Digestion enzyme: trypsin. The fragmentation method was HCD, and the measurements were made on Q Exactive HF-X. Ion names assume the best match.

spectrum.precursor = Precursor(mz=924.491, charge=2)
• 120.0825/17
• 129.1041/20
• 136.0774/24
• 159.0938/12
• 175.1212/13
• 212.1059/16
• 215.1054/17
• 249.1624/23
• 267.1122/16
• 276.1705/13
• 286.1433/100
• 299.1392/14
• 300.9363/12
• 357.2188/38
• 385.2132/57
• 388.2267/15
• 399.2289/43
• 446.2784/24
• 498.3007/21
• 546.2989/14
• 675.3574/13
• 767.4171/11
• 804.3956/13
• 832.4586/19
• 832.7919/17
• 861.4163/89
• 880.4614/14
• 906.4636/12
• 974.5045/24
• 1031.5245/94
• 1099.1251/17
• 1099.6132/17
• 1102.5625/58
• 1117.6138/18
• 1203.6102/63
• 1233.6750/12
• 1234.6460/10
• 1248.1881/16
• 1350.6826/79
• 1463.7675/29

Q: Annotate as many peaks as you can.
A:
175.1212: y1
276.1705: y2
446.2784: y4
675.3574: y6
804.3956: y7
861.4163: y8
974.5045: y9
1031.5245: y10
1102.5625: y11
1203.6102: y12
1350.6826: y13
1463.7675: y14
215.1054: b2
286.1433: b3
385.2132: b4
498.3007: b5
357.2188: a4
399.2289: int. DAVI
120.0825: Imm-F

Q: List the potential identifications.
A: VDAVIFTAGIGENDAVTR
Estimated probability: 99%

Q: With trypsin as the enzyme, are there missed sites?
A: No missed sites.